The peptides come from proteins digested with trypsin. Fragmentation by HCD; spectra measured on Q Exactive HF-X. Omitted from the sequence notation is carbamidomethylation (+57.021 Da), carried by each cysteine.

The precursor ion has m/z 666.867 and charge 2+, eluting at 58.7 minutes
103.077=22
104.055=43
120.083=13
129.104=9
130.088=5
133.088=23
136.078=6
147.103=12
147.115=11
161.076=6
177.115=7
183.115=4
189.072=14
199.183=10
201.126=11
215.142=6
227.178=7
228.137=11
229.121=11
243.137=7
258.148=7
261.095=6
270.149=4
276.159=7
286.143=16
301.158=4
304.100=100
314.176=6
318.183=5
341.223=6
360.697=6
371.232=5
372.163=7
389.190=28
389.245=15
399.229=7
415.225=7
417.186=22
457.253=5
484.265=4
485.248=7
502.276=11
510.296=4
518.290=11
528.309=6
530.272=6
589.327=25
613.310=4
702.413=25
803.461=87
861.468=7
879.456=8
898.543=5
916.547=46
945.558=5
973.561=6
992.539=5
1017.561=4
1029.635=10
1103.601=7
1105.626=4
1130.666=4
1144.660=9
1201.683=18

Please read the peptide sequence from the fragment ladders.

Precursor m/z = 666.867, charge = 2+, neutral mass = 1331.719 Da.

Starting from water plus a proton (19.018), the y series reads from the C-terminus:
y1 147.115: +128.097 = K
y2 276.159: +129.044 = E
y3 389.245: +113.086 = L/I
y4 518.290: +129.045 = E
y5 589.327: +71.037 = A
y6 702.413: +113.086 = L/I
y7 803.461: +101.048 = T
y8 916.547: +113.086 = L/I
y9 1029.635: +113.088 = L/I
y10 1144.660: +115.025 = D
y11 1201.683: +57.023 = G
Between the last y ion and the whole peptide (MH+): 131.04 = M

The b ladder begins at 1.007 (a proton) and is read from the N-terminus:
b2 189.072: +188.065 = a gap that may be G + M, or S + T (this step gives no order)
b3 304.100: +115.028 = D
b4 417.186: +113.086 = L/I
b5 530.272: +113.086 = L/I

We match the spectrum to MGDLLTLAELEK, calculated mass 1331.701 Da. The ladders do not distinguish L from I.

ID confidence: 0.99
Fragment ions:
b3	304.100
y7	803.461
y8	916.547
imm M	104.055
a4	389.190
y6	702.413
y5	589.327
b4	417.186
y11	1201.683
GDL internal	286.143
y3	389.245
b2	189.072
DL-CO internal	201.126
y4	518.290
DL internal	229.121
y1	147.115
a5	502.276
LL-CO internal	199.183
y9	1029.635
y1-H2O	129.104
y10	1144.660
LL internal	227.178
TLAE internal	415.225
y2	276.159
EL internal	243.137
y2-H2O	258.148
GDLL internal	399.229
b5	530.272
LT internal	215.142
LAE internal	314.176
a2	161.076
y3-H2O	371.232
y1-NH3	130.088
y8-H2O	898.543
b6-H2O	613.310